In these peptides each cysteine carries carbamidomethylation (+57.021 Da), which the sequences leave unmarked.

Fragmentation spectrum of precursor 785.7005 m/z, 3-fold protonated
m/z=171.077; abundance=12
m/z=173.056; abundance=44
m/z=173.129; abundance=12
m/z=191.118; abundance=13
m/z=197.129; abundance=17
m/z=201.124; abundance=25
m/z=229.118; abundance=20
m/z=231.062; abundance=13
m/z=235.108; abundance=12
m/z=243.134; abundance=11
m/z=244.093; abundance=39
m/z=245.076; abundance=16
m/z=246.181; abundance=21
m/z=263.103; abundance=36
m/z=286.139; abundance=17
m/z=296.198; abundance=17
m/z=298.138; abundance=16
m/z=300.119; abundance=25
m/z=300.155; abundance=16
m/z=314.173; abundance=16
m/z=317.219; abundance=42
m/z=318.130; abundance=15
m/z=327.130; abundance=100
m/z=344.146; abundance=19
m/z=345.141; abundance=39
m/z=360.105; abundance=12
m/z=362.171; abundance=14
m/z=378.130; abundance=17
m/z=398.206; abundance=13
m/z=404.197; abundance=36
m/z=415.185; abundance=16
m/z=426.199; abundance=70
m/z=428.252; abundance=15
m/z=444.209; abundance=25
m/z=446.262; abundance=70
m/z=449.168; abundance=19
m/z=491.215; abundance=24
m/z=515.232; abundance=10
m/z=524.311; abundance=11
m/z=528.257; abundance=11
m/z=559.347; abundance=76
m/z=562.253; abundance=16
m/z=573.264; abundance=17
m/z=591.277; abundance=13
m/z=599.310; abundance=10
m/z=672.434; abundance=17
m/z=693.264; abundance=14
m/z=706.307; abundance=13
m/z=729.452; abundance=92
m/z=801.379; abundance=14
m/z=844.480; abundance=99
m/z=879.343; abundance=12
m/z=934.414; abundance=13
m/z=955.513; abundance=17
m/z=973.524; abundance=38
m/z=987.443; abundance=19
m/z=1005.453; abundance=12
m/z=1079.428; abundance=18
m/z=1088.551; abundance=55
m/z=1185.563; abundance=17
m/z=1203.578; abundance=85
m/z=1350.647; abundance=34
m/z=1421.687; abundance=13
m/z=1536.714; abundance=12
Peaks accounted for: y2 at 246.181 | y3 at 317.219 | y4 at 446.262 | y5 at 559.347 | y6 at 672.434 | y7 at 729.452 | y8 at 844.480 | y9 at 973.524 | y10 at 1088.551 | y11 at 1203.578 | y12 at 1350.647 | y13 at 1421.687 | y14 at 1536.714 | b2 at 173.056 | b3 at 244.093 | b4 at 345.141 | b5 at 444.209 | b6 at 591.277 | b7 at 706.307 | b9 at 934.414 | b10 at 1005.453 | y4-H2O at 428.252 | y9-H2O at 955.513 | y11-H2O at 1185.563 | b4-H2O at 327.130 | b5-H2O at 426.199 | b6-H2O at 573.264 | b8-H2O at 801.379 | b10-H2O at 987.443 | TV-CO internal at 173.129 | TV internal at 201.124 | DL internal at 229.118 | DD internal at 231.062 | FD-CO internal at 235.108 | IE internal at 243.134 | DE internal at 245.076 | FD internal at 263.103 | DGL internal at 286.139 | LDA internal at 300.155 | IEA internal at 314.173 | DLD internal at 344.146 | DDE internal at 360.105 | VFD internal at 362.171 | FDD internal at 378.130 | DLDA internal at 415.185 | DAFD internal at 449.168 | FDLD internal at 491.215
Ranked matches: {"DGATVFDLDAFDDEDGLIEAVK": "99%"}
Formula: C103H155N23O40
Matched intensity: 84%
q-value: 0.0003
Protein's organism: Streptomyces rimosus
Precursor neutral mass: 2354.080 Da

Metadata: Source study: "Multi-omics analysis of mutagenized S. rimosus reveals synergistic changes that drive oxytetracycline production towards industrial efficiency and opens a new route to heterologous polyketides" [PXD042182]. Source organism: Streptomyces rimosus subsp. rimosus. The proteins underwent trypsin digestion. MS instrument: Q Exactive HF. Where isotope peaks gave a fragment's charge, it was converted to its singly charged m/z.